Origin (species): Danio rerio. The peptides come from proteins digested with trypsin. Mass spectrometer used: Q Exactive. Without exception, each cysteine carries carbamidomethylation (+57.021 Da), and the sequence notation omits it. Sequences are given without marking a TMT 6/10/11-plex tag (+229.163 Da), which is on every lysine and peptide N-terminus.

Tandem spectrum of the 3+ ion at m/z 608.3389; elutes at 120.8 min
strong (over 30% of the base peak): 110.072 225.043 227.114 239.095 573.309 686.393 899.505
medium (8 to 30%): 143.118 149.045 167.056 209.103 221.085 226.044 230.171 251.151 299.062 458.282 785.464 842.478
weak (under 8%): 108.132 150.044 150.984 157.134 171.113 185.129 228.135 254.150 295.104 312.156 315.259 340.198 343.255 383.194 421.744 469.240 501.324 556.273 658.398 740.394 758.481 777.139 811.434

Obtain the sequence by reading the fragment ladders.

The precursor m/z of 608.3389 at charge 3+ translates to a neutral mass of 1821.995 Da.

y fragments, read from the C-terminus, starting with one water and one proton (19.018):
y2 227.114: +208.096 = a gap that may be A + H (this step gives no order)
y3 340.198: +113.084 = L/I
y4 469.240: +129.042 = E
y5 556.273: +87.033 = S
y7 740.394: +184.121 = a gap that may be A + L/I (this step gives no order)
y8 811.434: +71.040 = A
From the last y ion to the whole peptide (MH+): 1011.57 = an unread stretch

b series read N-terminus first; origin at a proton (1.007):
b1 343.255: +342.248 = L/I with the terminal +229.16
b2 458.282: +115.027 = D
b3 573.309: +115.027 = D
b4 686.393: +113.084 = L/I
b5 785.464: +99.071 = V
b6 842.478: +57.014 = G
b7 899.505: +57.027 = G

b 899.505 plus y 811.434 differs from the neutral mass plus two protons by 113.07 = L/I

Partial sequence: LDDLVGGLA[184.121 Da]SEL[208.096 Da]. Mass does not tell L from I, so L stands for either.

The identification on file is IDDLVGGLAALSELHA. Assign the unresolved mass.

AL accounts for the 184.121 gap (calc. 184.121).
HA accounts for the 208.096 gap (calc. 208.096).
The peptide's calculated mass is 1822.004 Da.

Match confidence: confident, 99%
What each peak is: 227.11 y2 | 340.20 y3 | 469.24 y4 | 556.27 y5 | 740.39 y7 | 811.43 y8 | 343.26 b1 | 458.28 b2 | 573.31 b3 | 686.39 b4 | 785.46 b5 | 842.48 b6 | 899.51 b7 | 209.10 y2-18 | 315.26 a1 | 658.40 a4 | 143.12 int. GL-28 | 157.13 int. LA-28 | 171.11 int. GL | 185.13 int. LA | 228.14 int. GGL | 251.15 int. LH | 110.07 imm. H | 230.17 intact tag